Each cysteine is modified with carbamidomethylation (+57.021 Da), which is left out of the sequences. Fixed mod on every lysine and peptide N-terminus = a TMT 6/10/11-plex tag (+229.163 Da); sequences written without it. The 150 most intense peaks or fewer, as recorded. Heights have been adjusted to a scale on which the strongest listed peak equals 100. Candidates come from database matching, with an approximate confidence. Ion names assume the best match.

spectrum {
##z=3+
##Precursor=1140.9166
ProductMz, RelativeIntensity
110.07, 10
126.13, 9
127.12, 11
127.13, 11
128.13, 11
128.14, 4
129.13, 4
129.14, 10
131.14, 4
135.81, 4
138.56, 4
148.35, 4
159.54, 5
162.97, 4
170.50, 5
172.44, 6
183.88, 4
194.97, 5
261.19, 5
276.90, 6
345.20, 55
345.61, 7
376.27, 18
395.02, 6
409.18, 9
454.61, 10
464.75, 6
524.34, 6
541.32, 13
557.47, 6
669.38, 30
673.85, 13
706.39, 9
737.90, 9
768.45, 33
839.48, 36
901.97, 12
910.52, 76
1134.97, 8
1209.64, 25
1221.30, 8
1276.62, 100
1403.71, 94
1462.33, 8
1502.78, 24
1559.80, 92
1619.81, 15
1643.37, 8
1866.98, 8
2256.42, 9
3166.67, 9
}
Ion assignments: 376.27 y1; 706.39 y4; 1276.62 y9; 1619.81 y12; 345.20 b1; 541.32 b3; 669.38 b4; 768.45 b5; 839.48 b6; 910.52 b7; 1209.64 b10; 673.85 b11 2+; 1403.71 b12; 1502.78 b13; 1559.80 b14; 409.18 int DHGV; 110.07 immonium H; 126.13 tag reporter; 127.12 tag reporter; 127.13 tag reporter; 128.13 tag reporter; 128.14 tag reporter; 129.13 tag reporter; 129.14 tag reporter; 131.14 tag reporter
Best match: DPVQVAAPSDHGVGIEPVFPENTENSEK [0.99]
Modified residues: only the fixed ones
Elemental formula: C144[13C]8H236N36[15N]2O51
Calculated monoisotopic mass: 3419.7251 Da
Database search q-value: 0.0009
Taxon: Homo sapiens
Observed mass: 3419.728 Da
Residues whose order the peaks leave open: P2-V3, P8-D10, I15-E16, P17-F19, P20-E24, N25-E27

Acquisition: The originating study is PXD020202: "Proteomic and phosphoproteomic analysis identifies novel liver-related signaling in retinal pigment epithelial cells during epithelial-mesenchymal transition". The sample was sourced from Homo sapiens. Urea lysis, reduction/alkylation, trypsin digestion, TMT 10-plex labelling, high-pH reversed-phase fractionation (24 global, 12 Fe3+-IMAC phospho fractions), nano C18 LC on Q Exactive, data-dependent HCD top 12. Sample details: strain: hiPSC-derived retinal pigment epithelium (from IMR-90 fibroblast iPSCs); material: cells. Enzymatic digestion was performed using trypsin. Measured on Q Exactive. Where isotope peaks gave a fragment's charge, it was converted to its singly charged m/z.